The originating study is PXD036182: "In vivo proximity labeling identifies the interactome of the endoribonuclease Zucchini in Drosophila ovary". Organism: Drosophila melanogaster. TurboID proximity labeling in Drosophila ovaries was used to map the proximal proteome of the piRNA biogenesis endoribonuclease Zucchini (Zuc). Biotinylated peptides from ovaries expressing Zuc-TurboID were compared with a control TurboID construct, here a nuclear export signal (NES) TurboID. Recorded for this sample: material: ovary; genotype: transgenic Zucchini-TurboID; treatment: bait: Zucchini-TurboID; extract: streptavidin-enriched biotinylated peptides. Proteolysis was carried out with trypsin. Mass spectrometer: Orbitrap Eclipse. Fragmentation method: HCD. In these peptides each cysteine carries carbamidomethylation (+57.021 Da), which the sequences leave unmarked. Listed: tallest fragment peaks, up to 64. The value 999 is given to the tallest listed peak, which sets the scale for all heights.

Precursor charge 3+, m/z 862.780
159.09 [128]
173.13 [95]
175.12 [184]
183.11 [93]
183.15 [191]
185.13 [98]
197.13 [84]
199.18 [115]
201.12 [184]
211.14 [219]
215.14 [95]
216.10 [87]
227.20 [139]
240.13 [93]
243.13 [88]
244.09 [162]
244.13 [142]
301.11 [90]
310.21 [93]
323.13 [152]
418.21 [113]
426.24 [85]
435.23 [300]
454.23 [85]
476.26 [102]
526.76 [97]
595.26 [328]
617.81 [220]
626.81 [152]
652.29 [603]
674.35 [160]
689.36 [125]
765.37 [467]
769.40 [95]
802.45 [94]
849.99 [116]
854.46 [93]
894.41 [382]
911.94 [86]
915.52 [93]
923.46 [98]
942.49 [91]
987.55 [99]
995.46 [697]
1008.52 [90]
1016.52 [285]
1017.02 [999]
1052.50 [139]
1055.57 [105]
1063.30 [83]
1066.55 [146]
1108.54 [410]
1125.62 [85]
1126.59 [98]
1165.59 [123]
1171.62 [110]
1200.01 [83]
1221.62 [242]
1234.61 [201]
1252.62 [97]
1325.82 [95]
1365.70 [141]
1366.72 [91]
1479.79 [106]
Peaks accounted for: 175.12 y1; 435.23 y3; 595.26 y4; 652.29 y5; 765.37 y6; 894.41 y7; 995.46 y8; 1108.54 y9; 1221.62 y10; 185.13 b2; 689.36 b6; 923.46 b8; 1052.50 b9; 526.76 b9++; 1165.59 b10; 1252.62 b11; 626.81 b11++; 1365.70 b12; 418.21 y3-NH3; 1234.61 b11-H2O; 617.81 b11-H2O++; 674.35 b12-H2O++; 173.13 int(LS-CO); 183.11 int(LS-H2O); 197.13 int(LT-H2O); 201.12 int(LS); 215.14 int(LT); 243.13 int(EL); 244.13 int(KD)
Proposed peptides:
* ALNKDFSFELSLLLTELGCPYR (0.99)
PTMs: only the fixed ones; Calculated mass: 2585.3200 Da; Intensity explained: 56%; Bonds covered: 15 of 21; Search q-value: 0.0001; Measured neutral mass: 2585.318 Da